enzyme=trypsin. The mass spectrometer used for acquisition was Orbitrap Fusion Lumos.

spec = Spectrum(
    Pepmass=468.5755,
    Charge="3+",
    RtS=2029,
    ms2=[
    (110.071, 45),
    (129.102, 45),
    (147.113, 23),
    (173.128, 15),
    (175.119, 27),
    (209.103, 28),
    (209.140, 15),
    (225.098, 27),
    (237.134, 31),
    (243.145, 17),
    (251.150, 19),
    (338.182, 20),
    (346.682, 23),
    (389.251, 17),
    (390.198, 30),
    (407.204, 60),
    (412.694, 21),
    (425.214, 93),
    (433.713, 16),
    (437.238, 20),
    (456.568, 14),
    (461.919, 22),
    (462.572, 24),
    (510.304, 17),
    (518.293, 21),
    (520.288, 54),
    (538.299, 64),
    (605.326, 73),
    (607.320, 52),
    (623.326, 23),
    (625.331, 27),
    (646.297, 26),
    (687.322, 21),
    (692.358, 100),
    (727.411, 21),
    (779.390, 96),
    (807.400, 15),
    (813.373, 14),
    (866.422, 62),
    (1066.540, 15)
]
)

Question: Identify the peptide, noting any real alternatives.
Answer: HSISLSSSSENKK (0.99)

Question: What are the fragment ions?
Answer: 110.071 (imm. H); 129.102 (y(1)-18); 147.113 (y(1)); 225.098 (b(2)); 243.145 (NK internal); 338.182 (b(3)); 346.682 (y(6)^2); 389.251 (y(3)); 390.198 (y(7)^2); 407.204 (b(4)-18); 425.214 (b(4)); 433.713 (y(8)^2); 462.572 (precursor-18^3); 510.304 (a(5)); 518.293 (y(4)); 520.288 (b(5)-18); 538.299 (b(5)); 605.326 (y(5)); 607.320 (b(6)-18); 625.331 (b(6)); 692.358 (y(6)); 779.390 (y(7)); 866.422 (y(8)); 1066.540 (y(10))

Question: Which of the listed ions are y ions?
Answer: y1, y3, y4, y5, y6, y7, y8 and y10.